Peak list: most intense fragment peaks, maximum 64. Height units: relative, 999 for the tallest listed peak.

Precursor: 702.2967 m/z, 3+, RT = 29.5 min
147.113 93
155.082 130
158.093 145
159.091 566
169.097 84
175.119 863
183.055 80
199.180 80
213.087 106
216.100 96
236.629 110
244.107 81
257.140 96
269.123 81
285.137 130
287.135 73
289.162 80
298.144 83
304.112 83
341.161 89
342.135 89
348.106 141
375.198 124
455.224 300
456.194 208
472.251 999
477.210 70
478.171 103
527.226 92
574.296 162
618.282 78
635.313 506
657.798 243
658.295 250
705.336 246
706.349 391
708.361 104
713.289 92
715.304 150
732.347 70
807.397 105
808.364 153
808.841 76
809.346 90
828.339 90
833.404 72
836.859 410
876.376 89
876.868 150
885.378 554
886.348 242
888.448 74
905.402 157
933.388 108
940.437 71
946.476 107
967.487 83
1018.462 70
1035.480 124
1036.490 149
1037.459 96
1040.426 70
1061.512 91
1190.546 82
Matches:
  GDYPGWDAWGGNTAYPAER with a sodium ion in place of a proton (+21.982 Da) (unlocalised)	90%
From protein: Beta-crystallin A4 (Cryba4, Q9JJV0) | Position in protein: 72-90 | Protein's organism: Mus musculus | Neutral mass: 2103.868 Da
Peak assignments:
mz,ion
175.12,y1 +R
375.20,y3 +AE
472.25,y4 +P
236.63,y4(2+)
635.31,y5 +Y
706.35,y6 +A
807.40,y7 +T
1035.48,y10 +GGN
715.30,y13(2+) +D[Cation:Na]AW
836.86,y15(2+) +GW
885.38,y16(2+) +P
158.09,y1-NH3
287.14,y2-NH3
455.22,y4-NH3
618.28,y5-NH3
1018.46,y10-NH3
828.34,y15-NH3(2+)
876.38,y16-H2O(2+)
876.87,y16-NH3(2+)
155.08,internal-PG
169.10,internal-PA
216.10,internal-NT
244.11,internal-GW
341.16,internal-PGW
478.17,internal-PGWD[Cation:Na]
159.09,imm. W
1036.49,y10 iso1

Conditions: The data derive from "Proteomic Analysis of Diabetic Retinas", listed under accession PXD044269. Organism(s): Mus musculus. Sample details: strain: C57BL/6J; material: retina; extract: global proteome (no glycan enrichment). Peptides were produced with trypsin as the protease. Fragmentation was carried out by HCD, with LTQ Orbitrap Velos as the instrument.